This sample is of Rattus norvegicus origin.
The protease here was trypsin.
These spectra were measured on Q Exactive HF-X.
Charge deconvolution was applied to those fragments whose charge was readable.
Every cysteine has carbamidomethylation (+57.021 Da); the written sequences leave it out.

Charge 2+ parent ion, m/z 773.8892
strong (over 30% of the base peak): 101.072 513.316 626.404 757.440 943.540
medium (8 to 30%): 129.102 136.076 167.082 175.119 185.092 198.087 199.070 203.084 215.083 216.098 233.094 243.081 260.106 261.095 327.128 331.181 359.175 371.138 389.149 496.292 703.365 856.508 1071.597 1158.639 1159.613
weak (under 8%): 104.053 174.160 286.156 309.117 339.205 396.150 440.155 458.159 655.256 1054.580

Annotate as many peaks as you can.
y1 +R at 175.119 | y4 +PLQ at 513.316 | y5 +L at 626.404 | y6 +M at 757.440 | y7 +V at 856.508 | y8 +S at 943.540 | y9 +Q at 1071.597 | y10 +S at 1158.639 | b2 +EM at 261.095 | b3 +Q at 389.149 | y2-NH3 at 286.156 | y4-NH3 at 496.292 | y9-NH3 at 1054.580 | b2-H2O at 243.081 | b3-H2O at 371.138 | a2 at 233.094 | int. QS-H2O at 198.087 | int. QS at 216.098 | int. MQ at 260.106 | int. PLQ at 339.205 | imm(Q) at 101.072 | imm(M) at 104.053

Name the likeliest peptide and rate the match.
EMQSQSVMLPLQR (confidence 99%)

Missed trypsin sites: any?
None present.

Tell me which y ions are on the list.
y1, y4, y5, y6, y7, y8, y9 and y10.